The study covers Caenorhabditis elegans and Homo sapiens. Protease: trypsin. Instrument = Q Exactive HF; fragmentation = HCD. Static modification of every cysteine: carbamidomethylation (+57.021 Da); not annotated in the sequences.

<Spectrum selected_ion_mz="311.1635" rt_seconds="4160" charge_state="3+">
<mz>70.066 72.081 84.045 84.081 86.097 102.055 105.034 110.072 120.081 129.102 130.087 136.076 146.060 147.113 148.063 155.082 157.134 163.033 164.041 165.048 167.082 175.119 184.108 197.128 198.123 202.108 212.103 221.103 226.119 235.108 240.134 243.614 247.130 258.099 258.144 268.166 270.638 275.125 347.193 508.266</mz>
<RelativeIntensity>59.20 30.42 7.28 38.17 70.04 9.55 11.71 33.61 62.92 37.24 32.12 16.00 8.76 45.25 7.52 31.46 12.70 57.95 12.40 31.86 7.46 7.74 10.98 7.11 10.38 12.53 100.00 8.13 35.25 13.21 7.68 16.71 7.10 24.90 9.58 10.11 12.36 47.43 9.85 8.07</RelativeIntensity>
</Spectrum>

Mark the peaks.
y1 (147.11); y3 (347.19); b2 (275.13); b4(2+) (243.61); y1-H2O (129.10); y1-NH3 (130.09); y2-H2O (258.14); a2 (247.13); imm. P (70.07); imm. V (72.08); imm. E-H2O (84.05); imm. K-NH3 (84.08); imm. E (102.06); imm. H (110.07)

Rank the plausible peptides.
HHPNVAEK
Confidence: firm
Alternatives: nothing close

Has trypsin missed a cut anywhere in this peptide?
No missed sites.

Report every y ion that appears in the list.
y1 and y3.

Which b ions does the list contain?
b2 and b4.

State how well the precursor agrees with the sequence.
With a calculated m/z of 311.1630, the error comes to +1.6 ppm.